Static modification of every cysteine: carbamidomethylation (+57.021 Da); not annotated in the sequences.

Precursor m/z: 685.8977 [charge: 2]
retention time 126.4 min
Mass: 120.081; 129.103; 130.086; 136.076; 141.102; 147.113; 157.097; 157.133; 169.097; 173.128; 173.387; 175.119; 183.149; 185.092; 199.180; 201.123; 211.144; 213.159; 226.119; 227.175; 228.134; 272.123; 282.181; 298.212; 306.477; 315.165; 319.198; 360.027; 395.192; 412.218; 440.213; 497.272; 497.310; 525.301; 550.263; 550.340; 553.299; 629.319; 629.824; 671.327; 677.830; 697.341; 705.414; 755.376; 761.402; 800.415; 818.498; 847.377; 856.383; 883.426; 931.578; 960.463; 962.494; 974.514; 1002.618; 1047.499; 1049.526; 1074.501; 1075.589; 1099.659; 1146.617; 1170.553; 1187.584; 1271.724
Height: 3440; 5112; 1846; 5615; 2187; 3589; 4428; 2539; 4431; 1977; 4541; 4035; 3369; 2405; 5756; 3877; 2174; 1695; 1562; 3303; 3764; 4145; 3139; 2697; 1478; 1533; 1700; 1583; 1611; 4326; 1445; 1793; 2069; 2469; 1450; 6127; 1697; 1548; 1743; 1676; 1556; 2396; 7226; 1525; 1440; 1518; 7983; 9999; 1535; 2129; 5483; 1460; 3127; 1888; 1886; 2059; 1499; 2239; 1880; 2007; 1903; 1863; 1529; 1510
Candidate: VGDPALLSLSVATK
Est. probability: 99%
Formula: C61H107N15O20
Monoisotopic mass: 1369.7817 Da
Precursor error: -0.6 ppm
Share of listed intensity explained: 37%
Cleavages seen: 9 of 13
Observed mass: 1369.781 Da
Order not fixed by the main ion series: S8-V11, A12-T13
Fragment matches:
129.103,a2+
130.086,y1-NH3+
147.113,y1+
157.097,b2+
272.123,b3+
282.181,internal PAL
298.212,internal ALL
319.198,y3+
412.218,a5+
440.213,b5+
525.301,a6+
550.340,y11++
553.299,b6+
705.414,y7+
818.498,y8+
931.578,y9+
1002.618,y10+
1099.659,y11+
1271.724,y13+

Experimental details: Sample conditions: organism: human gut microbiota; material: fecal microbes (stool). Protein digestion was performed with trypsin. Data were collected with HCD fragmentation on Orbitrap Fusion.